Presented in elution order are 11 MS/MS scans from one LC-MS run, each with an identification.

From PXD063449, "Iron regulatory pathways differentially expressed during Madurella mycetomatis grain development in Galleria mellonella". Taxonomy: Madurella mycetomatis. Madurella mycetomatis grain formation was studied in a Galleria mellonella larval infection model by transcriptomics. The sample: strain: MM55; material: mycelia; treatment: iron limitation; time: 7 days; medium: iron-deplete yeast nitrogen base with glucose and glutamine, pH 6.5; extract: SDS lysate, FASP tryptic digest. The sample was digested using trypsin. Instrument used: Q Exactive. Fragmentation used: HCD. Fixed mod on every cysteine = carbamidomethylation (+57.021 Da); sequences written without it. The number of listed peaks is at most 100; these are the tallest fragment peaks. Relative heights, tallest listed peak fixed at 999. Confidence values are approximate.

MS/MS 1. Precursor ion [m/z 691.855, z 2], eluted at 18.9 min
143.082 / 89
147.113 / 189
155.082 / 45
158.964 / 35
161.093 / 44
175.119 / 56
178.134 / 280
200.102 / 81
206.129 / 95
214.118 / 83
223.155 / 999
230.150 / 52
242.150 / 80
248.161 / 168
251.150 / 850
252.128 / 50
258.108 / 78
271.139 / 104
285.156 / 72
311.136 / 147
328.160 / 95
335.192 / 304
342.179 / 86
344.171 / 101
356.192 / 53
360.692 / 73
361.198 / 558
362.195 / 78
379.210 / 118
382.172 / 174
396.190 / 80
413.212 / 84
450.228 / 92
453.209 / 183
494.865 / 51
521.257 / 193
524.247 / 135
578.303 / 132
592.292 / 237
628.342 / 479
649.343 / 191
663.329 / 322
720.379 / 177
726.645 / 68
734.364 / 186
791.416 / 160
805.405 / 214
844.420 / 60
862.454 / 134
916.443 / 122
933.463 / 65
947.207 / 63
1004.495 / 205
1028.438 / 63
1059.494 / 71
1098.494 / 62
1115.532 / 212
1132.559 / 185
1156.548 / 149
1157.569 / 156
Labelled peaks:
mz,ion
147.113,y1 +K
248.161,y2 +T
335.192,y3 +S
521.257,y5 +AD
592.292,y6 +A
663.329,y7 +A
734.364,y8 +A
805.405,y9 +A
933.463,y10 +Q
1004.495,y11 +A
1132.559,y12 +Q
251.150,b2 +HL
379.210,b3 +Q
578.303,b5 +AQ
649.343,b6 +A
720.379,b7 +A
360.692,b7^2+
791.416,b8 +A
862.454,b9 +A
230.150,y2-18
916.443,y10-17
1115.532,y12-17
361.198,b3-18
223.155,a2
143.082,internal-AA
200.102,internal-QA
214.118,internal-AAA
242.150,internal-LQ
258.108,internal-AAD
271.139,internal-AQA
285.156,internal-AAAA
328.160,internal-QAQ
342.179,internal-AQAA
Candidates, best first: {"HLQAQAAAAADSTK": "confident, 99%"}
PTMs: none
Protein: Copper transport protein (MMYC01_201268, A0A175WFE1)
Species: Madurella mycetomatis
Measured neutral mass: 1381.695 Da

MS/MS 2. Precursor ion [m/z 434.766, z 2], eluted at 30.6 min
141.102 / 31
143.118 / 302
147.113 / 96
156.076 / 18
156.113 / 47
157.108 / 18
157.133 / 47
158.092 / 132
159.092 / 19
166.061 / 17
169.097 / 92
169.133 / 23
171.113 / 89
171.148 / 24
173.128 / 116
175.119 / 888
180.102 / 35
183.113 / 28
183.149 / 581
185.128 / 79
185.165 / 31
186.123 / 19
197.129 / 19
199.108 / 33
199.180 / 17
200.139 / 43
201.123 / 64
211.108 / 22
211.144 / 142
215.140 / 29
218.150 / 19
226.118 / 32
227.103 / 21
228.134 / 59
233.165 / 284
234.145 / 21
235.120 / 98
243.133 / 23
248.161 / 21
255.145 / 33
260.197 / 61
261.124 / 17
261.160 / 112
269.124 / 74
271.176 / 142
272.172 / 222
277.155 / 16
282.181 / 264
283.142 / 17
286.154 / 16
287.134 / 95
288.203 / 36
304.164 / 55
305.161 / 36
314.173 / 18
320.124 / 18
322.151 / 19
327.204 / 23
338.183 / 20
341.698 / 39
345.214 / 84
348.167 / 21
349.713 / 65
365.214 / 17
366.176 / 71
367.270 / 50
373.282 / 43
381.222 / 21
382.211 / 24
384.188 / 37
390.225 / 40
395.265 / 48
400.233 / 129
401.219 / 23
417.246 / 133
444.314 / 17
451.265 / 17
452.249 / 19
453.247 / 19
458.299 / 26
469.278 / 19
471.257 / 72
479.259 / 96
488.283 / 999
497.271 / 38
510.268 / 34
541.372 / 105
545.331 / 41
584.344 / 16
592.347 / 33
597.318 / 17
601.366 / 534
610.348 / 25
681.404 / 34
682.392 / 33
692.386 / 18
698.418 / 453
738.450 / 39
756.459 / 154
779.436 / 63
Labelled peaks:
mz,ion
175.119,y1 +R
304.164,y2 +E
417.246,y3 +L
488.283,y4 +A
601.366,y5 +I
698.418,y6 +P
349.713,y6^2+
171.113,b2 +AV
157.108,y1-18
158.092,y1-17
286.154,y2-18
287.134,y2-17
471.257,y4-17
584.344,y5-17
143.118,a2
157.133,internal-IA-28
169.133,internal-VP-28
183.149,internal-PI-28
185.128,internal-IA
197.129,internal-VP
211.144,internal-PI
215.140,internal-LE-28
243.133,internal-LE
282.181,internal-PIA
314.173,internal-ALE
395.265,internal-PIAL
Candidates, best first: {"AVPIALER": "confident, 99%"}
PTMs: none
Protein: acetyl-CoA C-acetyltransferase (MMYC01_200126, A0A150ASQ6)
Species: Madurella mycetomatis
Measured neutral mass: 867.517 Da
Likely interfering peptide: IGGTPALLK, 2+, precursor 435.27. Ions: y1 147.113, b3 228.134, y2 260.197, y3 373.282, b6 497.271, y5 541.372, y8 756.459

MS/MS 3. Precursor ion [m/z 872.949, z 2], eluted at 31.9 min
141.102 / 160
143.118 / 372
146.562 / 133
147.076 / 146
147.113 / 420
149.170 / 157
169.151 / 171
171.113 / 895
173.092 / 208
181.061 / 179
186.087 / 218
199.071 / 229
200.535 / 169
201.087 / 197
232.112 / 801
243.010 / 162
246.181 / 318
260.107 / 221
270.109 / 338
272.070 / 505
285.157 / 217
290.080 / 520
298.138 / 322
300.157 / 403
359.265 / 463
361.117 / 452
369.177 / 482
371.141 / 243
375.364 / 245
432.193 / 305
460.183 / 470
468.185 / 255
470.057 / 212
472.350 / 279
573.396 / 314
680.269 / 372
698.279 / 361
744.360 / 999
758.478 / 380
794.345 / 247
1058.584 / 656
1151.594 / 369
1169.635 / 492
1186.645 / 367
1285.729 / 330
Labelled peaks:
mz,ion
147.113,y1 +K
246.181,y2 +V
359.265,y3 +L
472.350,y4 +I
573.396,y5 +T
758.478,y7 +GQ
1058.584,y10 +GNE
1186.645,y11 +Q
171.113,b2 +VA
300.157,b3 +E
460.183,b4 +C
143.118,a2
432.193,a4
285.157,internal-VQG
361.117,internal-AEC
Candidates, best first: {"VAECVQGNEGQTILVK": "confident, 99%"}
PTMs: only the fixed ones
Protein: Probable 26S proteasome regulatory subunit p27 (MMYC01_207429, A0A175VUV5)
Species: Madurella mycetomatis
Measured neutral mass: 1743.883 Da

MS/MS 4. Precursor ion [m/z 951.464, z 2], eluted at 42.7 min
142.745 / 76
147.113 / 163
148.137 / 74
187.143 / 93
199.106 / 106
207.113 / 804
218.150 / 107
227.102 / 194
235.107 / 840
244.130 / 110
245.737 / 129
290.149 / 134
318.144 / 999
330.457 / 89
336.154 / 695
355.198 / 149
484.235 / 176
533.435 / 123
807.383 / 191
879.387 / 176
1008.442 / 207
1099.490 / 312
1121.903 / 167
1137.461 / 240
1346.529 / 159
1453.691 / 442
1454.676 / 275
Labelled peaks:
mz,ion
147.113,y1 +K
218.150,y2 +A
807.383,y7
1099.490,y9 +EY
1453.691,y12 +PEK
235.107,b2 +SF
336.154,b3 +T
318.144,b3-18
207.113,a2
199.106,internal-PE-28
227.102,internal-PE
355.198,internal-PEK
484.235,internal-PEKE
Candidates, best first: {"SFTIPEKEYTMEEVAK": "probable, 90%"}
PTMs: none
Protein: fumarate reductase (NADH) (MMYC01_206664, A0A175VVK1)
Species: Madurella mycetomatis
Measured neutral mass: 1900.913 Da

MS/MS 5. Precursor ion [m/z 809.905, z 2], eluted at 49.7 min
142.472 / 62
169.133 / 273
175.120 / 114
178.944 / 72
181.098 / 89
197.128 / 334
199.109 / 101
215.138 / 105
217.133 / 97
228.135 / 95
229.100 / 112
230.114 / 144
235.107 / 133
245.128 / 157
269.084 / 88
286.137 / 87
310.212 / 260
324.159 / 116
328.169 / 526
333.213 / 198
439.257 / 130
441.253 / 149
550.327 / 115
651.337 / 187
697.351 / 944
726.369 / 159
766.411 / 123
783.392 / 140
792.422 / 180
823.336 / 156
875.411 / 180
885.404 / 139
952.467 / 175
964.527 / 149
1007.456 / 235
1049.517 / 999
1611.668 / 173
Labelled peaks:
mz,ion
333.213,y3 +SVK
726.369,y6 +TEY
952.467,y8 +PE
1049.517,y9 +P
229.100,b2 +MP
328.169,b3 +V
441.253,b4 +L
310.212,internal-PVL
439.257,internal-PVLE
Candidates, best first: {"MPVLEPPETEYSVK": "confident, 99%"}
PTMs: none
Protein: Protein GCN20 (MMYC01_208386, A0A175W0M5)
Species: Madurella mycetomatis
Measured neutral mass: 1617.795 Da

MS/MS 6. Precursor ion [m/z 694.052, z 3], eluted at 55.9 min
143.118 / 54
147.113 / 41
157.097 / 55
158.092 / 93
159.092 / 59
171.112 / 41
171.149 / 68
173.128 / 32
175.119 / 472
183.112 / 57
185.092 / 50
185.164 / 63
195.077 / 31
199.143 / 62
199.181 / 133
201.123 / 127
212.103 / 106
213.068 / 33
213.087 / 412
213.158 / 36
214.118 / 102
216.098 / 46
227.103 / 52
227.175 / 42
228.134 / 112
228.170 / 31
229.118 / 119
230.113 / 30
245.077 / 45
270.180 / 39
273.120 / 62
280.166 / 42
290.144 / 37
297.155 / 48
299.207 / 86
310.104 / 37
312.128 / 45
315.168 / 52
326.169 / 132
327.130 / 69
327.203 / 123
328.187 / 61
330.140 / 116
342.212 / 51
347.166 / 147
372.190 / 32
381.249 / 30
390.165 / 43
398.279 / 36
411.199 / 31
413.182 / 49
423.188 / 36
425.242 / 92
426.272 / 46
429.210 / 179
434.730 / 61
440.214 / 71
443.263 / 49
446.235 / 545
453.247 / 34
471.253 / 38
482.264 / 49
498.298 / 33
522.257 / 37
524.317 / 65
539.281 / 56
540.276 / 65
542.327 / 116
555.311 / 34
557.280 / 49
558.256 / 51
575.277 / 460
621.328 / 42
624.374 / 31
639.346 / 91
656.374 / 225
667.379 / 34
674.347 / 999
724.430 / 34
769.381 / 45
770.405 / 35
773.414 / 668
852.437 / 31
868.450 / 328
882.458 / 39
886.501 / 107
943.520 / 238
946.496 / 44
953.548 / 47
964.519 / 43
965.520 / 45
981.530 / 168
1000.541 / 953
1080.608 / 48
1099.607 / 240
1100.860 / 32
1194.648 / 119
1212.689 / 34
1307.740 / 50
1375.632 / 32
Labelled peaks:
mz,ion
175.119,y1 +R
290.144,y2 +D
347.166,y3 +G
446.235,y4 +V
575.277,y5 +E
674.347,y6 +V
773.414,y7 +V
886.501,y8 +L
943.520,y9 +G
1000.541,y10 +G
1099.607,y11 +V
1212.689,y12 +I
228.170,b2 +VK
342.212,b3 +N
443.263,b4 +T
542.327,b5 +V
656.374,b6 +N
868.450,b8 +PD
434.730,b8^2+
981.530,b9 +I
1080.608,b10 +V
1194.648,b12 +GG
1307.740,b13 +L
158.092,y1-17
273.120,y2-17
330.140,y3-17
429.210,y4-17
558.256,y5-17
524.317,b5-18
639.346,b6-17
964.519,b9-17
482.264,b9-18^2+
143.118,internal-GL-28
157.097,internal-VG
171.112,internal-GL
171.149,internal-VV-28
173.128,internal-TV-28
183.112,internal-TV-18
185.092,internal-PD-28
185.164,internal-IV-28
199.143,internal-VV
201.123,internal-TV
212.103,internal-NP
213.087,internal-PD
213.158,internal-IV
214.118,internal-VN
216.098,internal-NT
228.134,internal-GGL
229.118,internal-DI
270.180,internal-IVG
297.155,internal-NTV-18
315.168,internal-NTV
326.169,internal-PDI
327.130,internal-NPD
327.203,internal-IVGG
328.187,internal-DIV
425.242,internal-PDIV
440.214,internal-NPDI
539.281,internal-PDIVGG
965.520,b9-17 iso1
Candidates, best first: {"VKNTVNPDIVGGLVVEVGDR": "confident, 99%"}
PTMs: none
Protein: ATP synthase subunit 5, mitochondrial (MMYC01_205535, A0A175VUL2)
Species: Madurella mycetomatis
Measured neutral mass: 2079.134 Da

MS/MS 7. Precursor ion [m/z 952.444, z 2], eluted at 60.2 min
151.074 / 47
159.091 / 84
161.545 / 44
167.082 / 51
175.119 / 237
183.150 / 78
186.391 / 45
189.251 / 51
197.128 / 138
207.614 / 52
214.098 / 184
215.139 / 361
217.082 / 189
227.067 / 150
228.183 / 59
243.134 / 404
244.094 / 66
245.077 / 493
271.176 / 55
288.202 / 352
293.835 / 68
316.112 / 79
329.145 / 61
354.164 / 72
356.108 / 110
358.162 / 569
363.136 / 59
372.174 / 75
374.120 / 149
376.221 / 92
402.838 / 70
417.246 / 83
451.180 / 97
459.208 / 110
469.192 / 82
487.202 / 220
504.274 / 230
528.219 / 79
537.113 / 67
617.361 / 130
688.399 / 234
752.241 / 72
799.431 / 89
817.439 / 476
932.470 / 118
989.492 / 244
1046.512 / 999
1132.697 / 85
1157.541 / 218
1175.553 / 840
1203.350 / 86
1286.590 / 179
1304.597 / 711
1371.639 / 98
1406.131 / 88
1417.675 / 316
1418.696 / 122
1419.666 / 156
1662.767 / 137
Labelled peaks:
mz,ion
175.119,y1 +R
288.202,y2 +L
417.246,y3 +E
504.274,y4 +S
617.361,y5 +L
688.399,y6 +A
817.439,y7 +E
932.470,y8 +D
989.492,y9 +G
1046.512,y10 +G
1175.553,y11 +E
1304.597,y12 +E
1417.675,y13 +L
243.134,b2 +LE
358.162,b3 +D
487.202,b4 +E
271.176,y2-17
799.431,y7-18
1157.541,y11-18
1286.590,y12-18
469.192,b4-18
215.139,a2
459.208,a4
217.082,internal-SE
227.067,internal-ED-18
244.094,internal-EGG
245.077,internal-ED
316.112,internal-EEG
354.164,internal-ELE-18
356.108,internal-EDE-18
372.174,internal-ELE
374.120,internal-EDE
Candidates, best first: {"LEDELEEGGDEALSELR": "confident, 99%"}
PTMs: none
Protein: RNA cytidine acetyltransferase (NAT10, A0A175W1I7)
Species: Madurella mycetomatis
Measured neutral mass: 1902.873 Da

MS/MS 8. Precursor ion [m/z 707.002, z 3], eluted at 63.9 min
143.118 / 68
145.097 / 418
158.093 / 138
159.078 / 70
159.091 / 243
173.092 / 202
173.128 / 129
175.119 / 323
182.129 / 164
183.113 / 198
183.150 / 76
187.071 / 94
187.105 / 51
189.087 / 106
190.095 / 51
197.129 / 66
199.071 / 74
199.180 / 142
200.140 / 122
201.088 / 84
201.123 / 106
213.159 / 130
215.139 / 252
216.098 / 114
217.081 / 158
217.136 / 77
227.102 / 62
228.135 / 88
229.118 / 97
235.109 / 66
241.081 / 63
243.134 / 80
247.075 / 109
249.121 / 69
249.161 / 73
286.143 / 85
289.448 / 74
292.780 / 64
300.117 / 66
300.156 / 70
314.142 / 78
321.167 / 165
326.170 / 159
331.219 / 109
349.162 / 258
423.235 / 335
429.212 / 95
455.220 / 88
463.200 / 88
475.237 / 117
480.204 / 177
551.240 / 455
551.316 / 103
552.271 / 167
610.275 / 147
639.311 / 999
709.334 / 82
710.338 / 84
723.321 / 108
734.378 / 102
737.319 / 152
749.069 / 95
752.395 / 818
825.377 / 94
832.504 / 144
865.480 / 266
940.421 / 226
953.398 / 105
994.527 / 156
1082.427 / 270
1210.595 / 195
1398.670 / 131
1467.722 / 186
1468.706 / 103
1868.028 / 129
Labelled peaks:
mz,ion
175.119,y1 +R
423.235,y3 +TF
552.271,y4 +E
639.311,y5 +S
752.395,y6 +L
865.480,y7 +L
994.527,y8 +E
1210.595,y10 +SE
1467.722,y12 +AW
173.092,b2 +TA
723.321,b8
158.093,y1-17
734.378,y6-18
145.097,a2
349.162,internal-PGGH
480.204,internal-PGGHM
551.240,internal-PGGHMA
159.091,immonium W
Candidates, best first: {"TAPGGHMAWSEELLSETFR": "confident, 99%"}
PTMs: none
Protein: Palmitoyl-protein thioesterase 1 (MMYC01_203792, A0A175W7X2)
Species: Madurella mycetomatis
Measured neutral mass: 2117.984 Da

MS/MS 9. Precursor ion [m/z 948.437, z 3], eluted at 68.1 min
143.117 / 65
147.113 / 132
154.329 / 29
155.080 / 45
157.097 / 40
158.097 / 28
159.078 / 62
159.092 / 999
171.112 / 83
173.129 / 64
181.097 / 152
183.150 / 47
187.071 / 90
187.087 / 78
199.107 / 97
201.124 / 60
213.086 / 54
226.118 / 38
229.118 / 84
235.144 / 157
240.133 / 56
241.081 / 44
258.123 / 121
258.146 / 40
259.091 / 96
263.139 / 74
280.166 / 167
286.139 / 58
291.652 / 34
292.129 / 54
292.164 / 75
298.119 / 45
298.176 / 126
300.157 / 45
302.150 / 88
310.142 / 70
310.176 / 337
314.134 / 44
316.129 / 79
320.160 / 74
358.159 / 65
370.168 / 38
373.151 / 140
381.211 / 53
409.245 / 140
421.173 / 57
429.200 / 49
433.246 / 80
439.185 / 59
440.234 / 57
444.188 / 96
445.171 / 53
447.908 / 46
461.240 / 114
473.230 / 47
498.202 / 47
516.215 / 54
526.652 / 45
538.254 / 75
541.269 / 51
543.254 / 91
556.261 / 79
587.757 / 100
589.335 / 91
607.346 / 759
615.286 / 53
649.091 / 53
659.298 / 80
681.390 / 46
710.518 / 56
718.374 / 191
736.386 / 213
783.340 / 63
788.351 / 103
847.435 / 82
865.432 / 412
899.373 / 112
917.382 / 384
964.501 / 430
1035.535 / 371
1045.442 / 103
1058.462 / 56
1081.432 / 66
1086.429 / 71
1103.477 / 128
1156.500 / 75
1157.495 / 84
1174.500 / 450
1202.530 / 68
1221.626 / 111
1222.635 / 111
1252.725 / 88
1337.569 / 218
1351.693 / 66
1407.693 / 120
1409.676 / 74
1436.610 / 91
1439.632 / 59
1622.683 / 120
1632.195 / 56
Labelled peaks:
mz,ion
147.113,y1 +K
310.176,y2 +Y
409.245,y3 +V
607.346,y5 +PT
736.386,y6 +E
865.432,y7 +E
964.501,y8 +V
1035.535,y9 +A
1221.626,y10 +W
1407.693,y12 +GE
258.146,b2 +KE
659.298,b6
788.351,b7 +E
917.382,b8 +E
1103.477,b9 +W
1174.500,b10 +A
587.757,b10^2+
1337.569,b11 +Y
1436.610,b12 +V
1622.683,b14 +GE
292.164,y2-18
589.335,y5-18
718.374,y6-18
847.435,y7-18
240.133,b2-18
899.373,b8-18
1086.429,b9-17
1156.500,b10-18
1157.495,b10-17
1045.442,b18-18^2+
143.117,internal-AV-28
157.097,internal-VG
159.078,internal-GE-28
171.112,internal-AV
173.129,internal-TV-28
181.097,internal-PT-18
187.071,internal-GE
199.107,internal-PT
201.124,internal-TV
229.118,internal-VE
235.144,internal-YV-28
241.081,internal-EE-18
258.123,internal-WA
259.091,internal-EE
263.139,internal-YV
280.166,internal-PTV-18
286.139,internal-VGE
298.119,internal-EW-18
298.176,internal-PTV
300.157,internal-AVE
316.129,internal-EW
320.160,internal-YVG
358.159,internal-VEE
373.151,internal-GEW
429.200,internal-AVEE
444.188,internal-GEWA
445.171,internal-EEW
461.240,internal-PTVY
159.092,immonium W
1222.635,y10 iso1
Candidates, best first: {"KETQGDEEWAYVGEWAVEEPTVYK": "confident, 99%"}
PTMs: none
Protein: Calnexin (MMYC01_207645, A0A175VV02)
Species: Madurella mycetomatis
Measured neutral mass: 2842.289 Da

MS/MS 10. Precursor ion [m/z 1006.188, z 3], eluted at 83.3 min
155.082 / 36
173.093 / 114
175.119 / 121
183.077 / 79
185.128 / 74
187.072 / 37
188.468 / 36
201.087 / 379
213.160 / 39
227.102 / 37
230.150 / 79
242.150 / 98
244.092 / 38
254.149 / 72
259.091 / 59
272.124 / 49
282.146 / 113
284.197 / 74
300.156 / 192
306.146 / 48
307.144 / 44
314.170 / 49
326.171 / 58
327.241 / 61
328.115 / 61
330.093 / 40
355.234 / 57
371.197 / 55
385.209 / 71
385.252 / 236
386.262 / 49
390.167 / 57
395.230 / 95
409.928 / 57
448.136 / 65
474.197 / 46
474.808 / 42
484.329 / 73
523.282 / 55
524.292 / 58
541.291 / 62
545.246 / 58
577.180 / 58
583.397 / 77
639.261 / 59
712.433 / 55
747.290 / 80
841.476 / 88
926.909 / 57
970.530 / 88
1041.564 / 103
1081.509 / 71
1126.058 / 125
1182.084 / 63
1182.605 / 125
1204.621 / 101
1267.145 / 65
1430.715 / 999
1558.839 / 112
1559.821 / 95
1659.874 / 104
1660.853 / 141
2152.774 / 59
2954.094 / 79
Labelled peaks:
mz,ion
175.119,y1 +R
385.252,y3 +PL
484.329,y4 +V
583.397,y5 +V
712.433,y6 +E
841.476,y7 +E
970.530,y8 +E
1041.564,y9 +A
1204.621,y10 +Y
1430.715,y12 +PE
1558.839,y13 +K
1659.874,y14 +T
1182.084,y21^2+
201.087,b2 +EA
300.156,b3 +V
541.291,b6 +LAG
1267.145,b24^2+
1081.509,y19-17^2+
183.077,b2-18
282.146,b3-18
395.230,b4-18
523.282,b6-18
173.093,a2
185.128,internal-LA
187.072,internal-EG
213.160,internal-VL
227.102,internal-PE
230.150,internal-TK
242.150,internal-LAG
244.092,internal-GEG
259.091,internal-EE
284.197,internal-AVL
306.146,internal-GFT
314.170,internal-LAE
355.234,internal-AVLA
390.167,internal-PEY
Candidates, best first: {"EAVLAGLLAEGEGFTKPEYAEEEVVPLR": "confident, 99%"}
PTMs: none
Protein: Fe-S cluster assembly protein DRE2 (MMYC01_200321, A0A175WDT4)
Species: Madurella mycetomatis
Measured neutral mass: 3015.542 Da

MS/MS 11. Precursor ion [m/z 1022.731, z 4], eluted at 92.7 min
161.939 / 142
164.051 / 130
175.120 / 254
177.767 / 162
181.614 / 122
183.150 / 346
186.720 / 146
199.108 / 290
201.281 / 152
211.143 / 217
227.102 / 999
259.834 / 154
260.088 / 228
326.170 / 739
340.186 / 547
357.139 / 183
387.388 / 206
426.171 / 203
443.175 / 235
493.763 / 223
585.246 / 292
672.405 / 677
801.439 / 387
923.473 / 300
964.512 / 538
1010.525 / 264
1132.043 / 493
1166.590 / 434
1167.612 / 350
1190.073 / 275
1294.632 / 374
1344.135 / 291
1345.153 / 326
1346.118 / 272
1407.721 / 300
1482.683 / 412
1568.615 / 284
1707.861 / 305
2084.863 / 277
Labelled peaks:
mz,ion
175.120,y1 +R
672.405,y6
801.439,y7 +E
964.512,y8 +Y
1166.590,y10 +AM
1294.632,y11 +Q
1407.721,y12 +L
1707.861,y15 +GKD
1344.135,y24^2+
1482.683,y26^2+ +YN
260.088,b3 +SGD
357.139,b4 +P
585.246,b6 +LD
326.170,internal-DPL
340.186,internal-PEI
443.175,internal-DTPE
Candidates, best first: {"SGDPLDTPEIVYNYFDTGSGDHGKDLQAMYEAIELAR": "probable, 90%"}
PTMs: none
Protein: Oxygen-dependent choline dehydrogenase (MMYC01_203429, A0A175W912)
Species: Madurella mycetomatis
Measured neutral mass: 4086.895 Da